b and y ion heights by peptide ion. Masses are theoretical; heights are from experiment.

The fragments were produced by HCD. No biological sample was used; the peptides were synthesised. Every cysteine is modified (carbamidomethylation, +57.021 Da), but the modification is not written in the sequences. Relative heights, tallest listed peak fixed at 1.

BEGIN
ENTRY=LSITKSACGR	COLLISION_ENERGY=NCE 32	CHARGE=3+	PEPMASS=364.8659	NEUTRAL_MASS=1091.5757
ProductMz I(rel) assignment
175.12 0.06 y1
201.12 0.18 b2
232.14 0.03 y2
339.67 0.12 y6++
390.20 0.13 y7++
392.17 0.06 y3
446.74 0.02 y8++
463.21 0.18 y4
490.25 0.05 y9++
550.24 1.00 y5
678.34 0.30 y6
779.38 0.40 y7
892.47 0.01 y8
END

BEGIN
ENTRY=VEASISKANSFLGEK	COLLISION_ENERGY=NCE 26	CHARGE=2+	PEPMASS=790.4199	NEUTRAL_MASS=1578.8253
ProductMz I(rel) assignment
147.11 0.12 y1
229.12 0.31 b2
276.16 0.06 y2
300.16 0.18 b3
333.18 0.29 y3
387.19 0.20 b4
446.26 0.12 y4
497.27 0.02 y9++
500.27 0.09 b5
540.79 0.06 y10++
567.79 0.02 b11++
587.30 0.06 b6
593.33 0.06 y5
597.33 0.08 y11++
640.85 0.30 y12++
676.36 1.00 y13++
680.36 0.08 y6
715.40 0.05 b7
740.89 0.34 y14++
786.44 0.09 b8
794.40 0.18 y7
865.44 0.49 y8
900.48 0.02 b9
987.51 0.03 b10
993.54 0.26 y9
1080.57 0.88 y10
1134.58 0.07 b11
1193.65 0.18 y11
1247.66 0.10 b12
1280.68 0.12 y12
1304.68 0.03 b13
1351.72 0.20 y13
1433.73 0.09 b14
END

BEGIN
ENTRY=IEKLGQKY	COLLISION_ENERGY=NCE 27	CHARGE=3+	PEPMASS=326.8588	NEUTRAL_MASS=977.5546
ProductMz I(rel) assignment
182.08 0.48 y1
243.13 0.04 b2
310.18 0.44 y2
335.20 0.19 b6++
368.72 0.36 y6++
371.23 0.16 b3
433.24 0.66 y7++
438.23 0.06 y3
495.26 0.68 y4
608.34 1.00 y5
736.44 0.04 y6
END

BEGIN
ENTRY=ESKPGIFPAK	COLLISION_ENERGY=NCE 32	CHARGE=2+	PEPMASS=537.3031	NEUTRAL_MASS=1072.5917
ProductMz I(rel) assignment
147.11 0.31 y1
217.08 0.08 b2
218.15 0.08 y2
315.20 0.52 y3
345.18 0.02 b3
365.22 0.10 y7++
429.27 0.09 y8++
462.27 0.21 y4
472.78 0.05 y9++
575.36 0.01 y5
612.34 0.02 b6
632.38 0.09 y6
729.43 1.00 y7
759.40 0.03 b7
857.52 0.03 y8
927.49 0.05 b9
944.56 0.01 y9
END

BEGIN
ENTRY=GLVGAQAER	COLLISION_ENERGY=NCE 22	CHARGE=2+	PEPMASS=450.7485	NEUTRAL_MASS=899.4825
ProductMz I(rel) assignment
171.11 0.26 b2
175.12 0.02 y1
252.13 0.01 y4++
270.18 0.16 b3
287.65 0.02 y5++
304.16 0.02 y2
316.16 0.01 y6++
327.20 0.04 b4
365.70 0.78 y7++
375.20 0.07 y3
398.24 0.04 b5
422.24 0.02 y8++
503.26 0.13 y4
526.30 0.01 b6
574.29 0.14 y5
597.34 0.01 b7
631.32 1.00 y6
726.38 0.01 b8
730.38 0.32 y7
END

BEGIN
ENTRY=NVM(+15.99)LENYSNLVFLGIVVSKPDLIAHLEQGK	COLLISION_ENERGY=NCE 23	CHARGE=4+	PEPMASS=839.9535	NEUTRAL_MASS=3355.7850
ProductMz I(rel) assignment
147.11 0.08 y1
214.12 0.31 b2
332.19 0.07 y3
361.15 0.66 b3
474.24 0.29 b4
504.80 0.10 y9++
603.28 0.28 b5
639.71 0.09 y18+++
674.88 0.10 y12++
688.73 0.22 y19+++
717.32 0.08 b6
718.40 0.22 y13++
767.93 0.18 y14++
782.42 0.27 y7
817.47 0.42 y15++
826.48 0.53 y23+++
874.01 0.17 y16++
880.83 0.34 y24+++
902.52 1.00 y17++
918.84 0.34 y25+++
928.50 0.12 b25+++
959.06 0.32 y18++
961.86 0.43 y26+++
999.55 0.49 y27+++
1032.60 0.51 y19++
1048.57 0.36 y28+++
1239.21 0.13 y23++
END

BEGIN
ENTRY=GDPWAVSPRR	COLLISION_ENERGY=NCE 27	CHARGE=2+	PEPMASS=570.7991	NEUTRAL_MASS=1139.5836
ProductMz I(rel) assignment
175.12 0.02 y1
270.11 0.01 b3
343.21 0.01 y6++
428.27 0.01 y3
436.25 0.01 y7++
456.19 0.01 b4
484.77 1.00 y8++
515.30 0.01 y4
527.22 0.01 b5
542.29 0.01 y9++
614.37 0.01 y5
626.29 0.01 b6
685.41 0.02 y6
713.33 0.01 b7
871.49 0.01 y7
966.48 0.01 b9
968.54 0.01 y8
END

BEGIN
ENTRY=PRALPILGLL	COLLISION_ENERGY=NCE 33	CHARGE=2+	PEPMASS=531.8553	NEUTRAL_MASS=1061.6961
ProductMz I(rel) assignment
132.10 0.09 y1
245.19 0.15 y2
254.16 0.01 b2
268.17 0.11 b5++
302.21 0.04 y3
324.71 0.04 b6++
325.20 0.01 b3
381.26 0.08 b7++
409.77 0.09 b8++
415.29 0.02 y4
438.28 0.09 b4
535.34 0.01 b5
625.43 0.02 y6
648.42 0.33 b6
761.50 0.24 b7
818.52 1.00 b8
931.61 0.11 b9
END

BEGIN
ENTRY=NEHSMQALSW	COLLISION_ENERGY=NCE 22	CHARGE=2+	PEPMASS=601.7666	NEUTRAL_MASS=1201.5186
ProductMz I(rel) assignment
205.10 0.56 y1
292.13 1.00 y2
381.15 0.01 b3
399.66 0.02 b7++
405.21 0.02 y3
456.21 0.04 b8++
468.18 0.01 b4
476.25 0.02 y4
499.72 0.06 b9++
599.22 0.01 b5
604.31 0.01 y5
727.28 0.04 b6
798.32 0.14 b7
911.40 0.31 b8
998.44 0.16 b9
END